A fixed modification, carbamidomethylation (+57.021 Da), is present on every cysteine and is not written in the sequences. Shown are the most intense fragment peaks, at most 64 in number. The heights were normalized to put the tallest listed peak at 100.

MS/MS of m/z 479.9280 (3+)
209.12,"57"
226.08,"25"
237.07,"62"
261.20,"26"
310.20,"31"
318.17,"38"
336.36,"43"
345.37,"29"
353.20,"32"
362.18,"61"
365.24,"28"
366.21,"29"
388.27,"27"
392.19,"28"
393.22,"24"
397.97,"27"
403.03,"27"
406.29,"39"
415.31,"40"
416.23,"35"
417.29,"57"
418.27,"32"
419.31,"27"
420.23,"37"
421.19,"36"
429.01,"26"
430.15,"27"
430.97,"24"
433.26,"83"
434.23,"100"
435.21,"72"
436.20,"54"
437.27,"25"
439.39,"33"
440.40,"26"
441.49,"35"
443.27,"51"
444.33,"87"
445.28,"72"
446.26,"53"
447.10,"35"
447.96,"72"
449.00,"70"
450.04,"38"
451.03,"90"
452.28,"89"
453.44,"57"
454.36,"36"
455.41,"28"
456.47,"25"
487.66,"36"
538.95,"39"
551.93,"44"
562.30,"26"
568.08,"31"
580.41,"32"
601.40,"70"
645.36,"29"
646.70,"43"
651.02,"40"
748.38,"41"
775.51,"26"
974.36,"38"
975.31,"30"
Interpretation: HVVKPEGSLETNK (99%)
PTMs: none | Formula: C62H104N18O21 | Error: -0.1 ppm | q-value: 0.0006 | Protein match: Putative acyl-CoA dehydrogenase (C4B63_137g1, A0A2V2UP04) | Residues: 259-271 | Species: Trypanosoma cruzi | Order taken from the database: G7-E10
Peaks accounted for: 261.20 -> y2, 362.18 -> y3, 748.38 -> y7, 439.39 -> y8(2+), 974.36 -> y9, 487.66 -> y9(2+), 551.93 -> y10(2+), 601.40 -> y11(2+), 651.02 -> y12(2+), 237.07 -> b2, 538.95 -> b10(2+), 646.70 -> b12(2+), 430.15 -> y8-18(2+), 365.24 -> b7-18(2+), 209.12 -> a2

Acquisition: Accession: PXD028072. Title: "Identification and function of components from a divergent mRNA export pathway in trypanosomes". Biological source: Trypanosoma cruzi Dm28c. The study looks for protein interactors of the mRNA export factors TcSub2 and TceIF4AIII in Trypanosoma cruzi, to find new parts of the trypanosome mRNA maturation and export machinery. Each bait purification is paired with a wild-type control purification. Conditions of this sample: strain: Dm28c; genotype: wild type. Cleavage enzyme: trypsin. Instrument | LTQ Orbitrap XL ETD. Fragment tolerance: 0.5 m/z.